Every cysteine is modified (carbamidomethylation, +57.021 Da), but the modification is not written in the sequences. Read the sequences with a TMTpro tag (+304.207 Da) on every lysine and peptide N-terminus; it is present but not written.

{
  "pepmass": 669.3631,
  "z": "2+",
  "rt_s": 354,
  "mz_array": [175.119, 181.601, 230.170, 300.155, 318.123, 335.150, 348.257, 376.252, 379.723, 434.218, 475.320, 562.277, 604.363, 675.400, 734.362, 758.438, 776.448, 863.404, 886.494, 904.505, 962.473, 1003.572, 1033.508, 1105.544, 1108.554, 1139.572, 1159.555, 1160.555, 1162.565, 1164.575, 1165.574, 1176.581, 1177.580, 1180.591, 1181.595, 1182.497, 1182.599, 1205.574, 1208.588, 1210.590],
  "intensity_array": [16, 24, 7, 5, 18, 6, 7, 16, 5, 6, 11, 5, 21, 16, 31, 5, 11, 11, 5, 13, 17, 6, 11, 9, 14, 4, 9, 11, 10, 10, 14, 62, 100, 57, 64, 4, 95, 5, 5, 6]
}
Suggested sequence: AVEATQVCR
Est. probability: 99%
Other possibilities: none in contention
PTMs: only the fixed ones
Chemical formula: C49[13C]7H97N15[15N]2O18S
Intensity explained: 30%
Cleavages seen: 8 of 8
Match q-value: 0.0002
Stretches of unproven order: none
Peak assignments: 175.12 -> y1; 300.16 -> int. VEA; 318.12 -> y2-NH3; 335.15 -> y2; 348.26 -> a1; 376.25 -> b1; 434.22 -> y3; 475.32 -> b2; 562.28 -> y4; 604.36 -> b3; 675.40 -> b4; 734.36 -> y6; 758.44 -> b5-H2O; 776.45 -> b5; 863.40 -> y7; 886.49 -> b6-H2O; 904.51 -> b6; 962.47 -> y8; 1003.57 -> b7

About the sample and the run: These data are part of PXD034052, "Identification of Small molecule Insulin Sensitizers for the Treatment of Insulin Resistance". The sample comes from Mus musculus. Sample conditions: multiplex: pooled TMTpro-16plex channels of mixed experimental conditions. Proteins were digested with trypsin. Spectra were recorded on Orbitrap Eclipse using HCD fragmentation.